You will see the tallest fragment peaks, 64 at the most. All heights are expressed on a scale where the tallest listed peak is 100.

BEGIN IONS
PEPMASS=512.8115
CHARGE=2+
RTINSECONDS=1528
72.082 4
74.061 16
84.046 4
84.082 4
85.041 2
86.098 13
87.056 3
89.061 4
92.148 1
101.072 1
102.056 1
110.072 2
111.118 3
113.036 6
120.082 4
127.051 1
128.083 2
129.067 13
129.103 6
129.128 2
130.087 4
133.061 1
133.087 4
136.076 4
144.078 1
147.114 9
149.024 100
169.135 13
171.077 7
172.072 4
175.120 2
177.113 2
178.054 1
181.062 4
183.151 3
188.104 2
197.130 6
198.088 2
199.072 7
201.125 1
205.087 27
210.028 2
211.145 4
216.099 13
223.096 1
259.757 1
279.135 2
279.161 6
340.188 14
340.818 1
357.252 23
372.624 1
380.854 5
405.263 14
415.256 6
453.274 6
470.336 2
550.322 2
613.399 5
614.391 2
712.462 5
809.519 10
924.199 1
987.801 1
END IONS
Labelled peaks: 147.114 -> y1 +K | 357.252 -> y3 +PI | 470.336 -> y4 +I | 712.462 -> y6 +IE | 809.519 -> y7 +P | 405.263 -> y7^2 | 216.099 -> b2 +TN | 129.103 -> y1-18 | 130.087 -> y1-17 | 198.088 -> b2-18 | 199.072 -> b2-17 | 74.061 -> a1 | 188.104 -> a2 | 340.188 -> int. PIE | 453.274 -> int. PIEI | 84.046 -> Imm-E-18 | 84.082 -> Imm-K-17 | 86.098 -> Imm-L/I | 87.056 -> Imm-N | 102.056 -> Imm-E
Plausible peptides: {"TNPIEIPIK": "tentative", "TNPIEIPLK": "tentative"}
Observed mass: 1023.608 Da

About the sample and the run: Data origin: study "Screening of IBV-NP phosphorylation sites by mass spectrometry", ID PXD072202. Species listed for the study: Influenza B virus and Influenza B virus (B/Yamanashi/61/2008). Enzyme: trypsin. Which instrument? Q Exactive.